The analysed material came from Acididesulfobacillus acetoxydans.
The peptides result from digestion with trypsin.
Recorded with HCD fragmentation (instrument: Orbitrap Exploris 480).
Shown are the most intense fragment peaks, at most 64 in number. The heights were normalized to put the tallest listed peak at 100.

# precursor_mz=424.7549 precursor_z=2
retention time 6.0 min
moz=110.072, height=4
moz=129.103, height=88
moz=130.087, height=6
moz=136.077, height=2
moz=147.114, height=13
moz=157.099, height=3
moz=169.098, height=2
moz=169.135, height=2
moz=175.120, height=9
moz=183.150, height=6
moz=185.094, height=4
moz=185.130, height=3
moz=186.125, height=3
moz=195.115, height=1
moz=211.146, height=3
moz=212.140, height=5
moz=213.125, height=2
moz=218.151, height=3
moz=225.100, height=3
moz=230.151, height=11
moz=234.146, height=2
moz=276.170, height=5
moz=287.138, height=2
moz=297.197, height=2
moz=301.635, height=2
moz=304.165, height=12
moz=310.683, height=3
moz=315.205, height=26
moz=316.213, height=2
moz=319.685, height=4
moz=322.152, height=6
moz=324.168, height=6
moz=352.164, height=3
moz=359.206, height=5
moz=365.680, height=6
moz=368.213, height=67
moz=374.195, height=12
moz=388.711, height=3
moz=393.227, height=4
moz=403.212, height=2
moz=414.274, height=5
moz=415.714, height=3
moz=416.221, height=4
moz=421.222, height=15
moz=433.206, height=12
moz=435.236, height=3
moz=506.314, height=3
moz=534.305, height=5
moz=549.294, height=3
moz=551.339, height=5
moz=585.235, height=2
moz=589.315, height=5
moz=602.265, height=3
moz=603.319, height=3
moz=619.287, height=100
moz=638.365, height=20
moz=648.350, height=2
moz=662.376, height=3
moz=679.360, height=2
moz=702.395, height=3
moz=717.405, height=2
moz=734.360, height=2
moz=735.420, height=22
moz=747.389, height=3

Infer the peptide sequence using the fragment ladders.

The precursor at m/z 424.7549 with charge 2+ has a neutral mass of 847.495 Da.

Stepping through the y ions from the C-terminus, beginning from water plus a proton (19.018):
y1 147.114: +128.096 = K
y2 218.151: +71.037 = A
y3 315.205: +97.054 = P
y4 414.274: +99.069 = V
y6 638.365: +224.091 = possibly H + S (order not shown)
y7 735.420: +97.055 = P
Remaining mass between the last y ion and MH+: 113.08 = L/I

b ladder (N-terminus first), start = proton (1.007):
b2 211.146: +210.139 = possibly L/I + P (order not shown)
b4 435.236: +224.090 = possibly H + S (order not shown)
b5 534.305: +99.069 = V
b7 702.395: +168.090 = possibly A + P (order not shown)
Last b -> MH+ - H2O (whole peptide): 128.10 = K

Partial sequence: LP[gap 224.090]VPAK. Mass does not tell L from I, so L stands for either.

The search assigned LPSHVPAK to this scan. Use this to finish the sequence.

The gap of 224.090 is SH, calculated 224.091.
Total: 847.492 Da calculated, 847.495 Da from the precursor.

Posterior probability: 99%
Annotated peaks: 110.07: imm. H | 129.10: y1-H2O+ | 130.09: y1-NH3+ | 147.11: y1+ | 183.15: a2+ | 211.15: b2+ | 218.15: y2+ | 276.17: y5++ | 310.68: y6-H2O++ | 315.21: y3+ | 319.69: y6++ | 322.15: internal-PSH | 324.17: internal-SHV | 359.21: y7-H2O++ | 368.21: y7++ | 414.27: y4+ | 421.22: internal-PSHV | 435.24: b4+ | 506.31: a5+ | 534.31: b5+ | 589.32: internal-PSHVPA | 638.37: y6+ | 702.40: b7+ | 717.41: y7-H2O+ | 735.42: y7+